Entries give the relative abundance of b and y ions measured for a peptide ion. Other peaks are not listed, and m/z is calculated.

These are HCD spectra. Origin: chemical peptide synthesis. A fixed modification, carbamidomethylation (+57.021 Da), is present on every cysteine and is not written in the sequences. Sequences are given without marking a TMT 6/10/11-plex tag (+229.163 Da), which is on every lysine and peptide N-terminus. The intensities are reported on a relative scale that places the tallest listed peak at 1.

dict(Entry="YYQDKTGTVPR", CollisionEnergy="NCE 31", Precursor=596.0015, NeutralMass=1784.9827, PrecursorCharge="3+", masses=[175.119,272.172,371.240,393.234,472.288,494.311,529.309,551.825,556.297,578.824,615.854,629.348,630.357,657.858,684.355,697.385,708.382,757.916,799.382,806.443], heights=[0.170,0.130,0.020,0.130,0.040,1.000,0.050,0.070,0.080,0.110,0.100,0.070,0.070,0.100,0.030,0.220,0.380,0.450,0.510,0.160], assignment=["y1","y2","y3","b1","y4","y7++","y5","y8++","b2","b5++","y9++","b6++","y6","b7++","b3","y10++","b8++","b9++","b4","b10++"])

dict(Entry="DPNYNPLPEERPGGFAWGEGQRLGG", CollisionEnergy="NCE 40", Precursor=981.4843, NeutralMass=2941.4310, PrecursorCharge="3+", masses=[246.145,345.197,402.246,442.250,530.305,556.293,587.326,694.839,716.369,719.356,772.889,773.390,777.891,833.399,837.411,930.452,950.458,956.973,959.469,992.492,1030.506,1043.536,1055.527,1085.531,1112.548,1177.575,1178.563,1194.080,1234.596,1251.101,1271.103,1291.618,1299.628,1388.671], heights=[0.010,1.000,0.030,0.030,0.030,0.340,0.270,0.010,0.020,0.220,0.060,0.120,0.020,0.410,0.130,0.050,0.080,0.010,0.070,0.010,0.040,0.050,0.090,0.010,0.020,0.030,0.020,0.020,0.020,0.020,0.020,0.060,0.200,0.220], assignment=["y3","b1","y4","b2","y5","b3","y6","y14++","y7","b4","y15++","y8","b11++","b5","y16++","b6","y18++","b15++","y9","b16++","y10","b7","y20++","b17++","y21++","y11","b19++","y22++","y12","y23++","b21++","y13","y24++","y14"])

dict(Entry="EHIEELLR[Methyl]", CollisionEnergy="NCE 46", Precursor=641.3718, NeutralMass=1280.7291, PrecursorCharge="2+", masses=[189.135,302.219,359.213,369.703,415.303,434.224,496.272,544.345,609.356,673.388,738.398,786.472,867.441,923.531,980.525], heights=[0.990,0.070,0.590,0.310,0.150,0.180,1.000,0.100,0.180,0.080,0.200,0.070,0.150,0.040,0.020], assignment=["y1","y2","b1","b4++","y3","b5++","b2","y4","b3","y5","b4","y6","b5","y7","b6"])

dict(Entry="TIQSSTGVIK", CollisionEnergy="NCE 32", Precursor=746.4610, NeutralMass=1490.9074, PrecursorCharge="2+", masses=[331.218,376.276,444.302,489.360,572.361,588.428,645.450,659.393,833.529,847.472,904.494,920.561,1003.562,1048.620,1116.646,1161.704], heights=[0.750,1.000,0.840,0.530,0.640,0.130,0.340,0.280,0.280,0.220,0.200,0.700,0.620,0.570,0.490,0.410], assignment=["b1","y1","b2","y2","b3","y3","y4","b4","y6","b6","b7","y7","b8","y8","b9","y9"])

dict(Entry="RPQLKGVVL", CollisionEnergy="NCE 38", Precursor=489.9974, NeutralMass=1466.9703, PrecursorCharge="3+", masses=[132.102,193.639,231.170,242.166,306.195,362.737,386.271,387.260,483.324,541.860,569.877,619.411,668.945,724.467,744.518,857.602,1082.714], heights=[0.567,0.467,0.867,0.133,0.100,0.100,0.666,0.100,0.400,0.733,0.467,1.000,0.267,0.100,0.200,0.067,0.200], assignment=["y1","b1++","y2","b2++","b3++","b4++","b1","y4","b2","y8++","b6++","b7++","b8++","b4","y5","y6","y8"])

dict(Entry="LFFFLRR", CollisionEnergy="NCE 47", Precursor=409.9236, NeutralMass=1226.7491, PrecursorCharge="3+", masses=[175.119,222.656,296.190,331.220,343.254,369.724,443.258,444.304,490.323,591.373,637.391], heights=[0.910,0.010,0.030,0.020,1.000,0.040,0.010,0.020,0.330,0.020,0.040], assignment=["y1","y3++","y4++","y2","b1","y5++","y6++","y3","b2","y4","b3"])

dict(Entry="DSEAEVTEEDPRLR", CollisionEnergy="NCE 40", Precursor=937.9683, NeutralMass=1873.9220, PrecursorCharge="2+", masses=[175.119,288.203,345.197,432.229,541.357,561.272,632.309,761.352,860.420,961.468,1090.510,1219.553,1334.580], heights=[0.230,0.090,0.280,0.110,1.000,0.320,0.220,0.550,0.230,0.080,0.080,0.040,0.320], assignment=["y1","y2","b1","b2","y4","b3","b4","b5","b6","b7","b8","b9","b10"])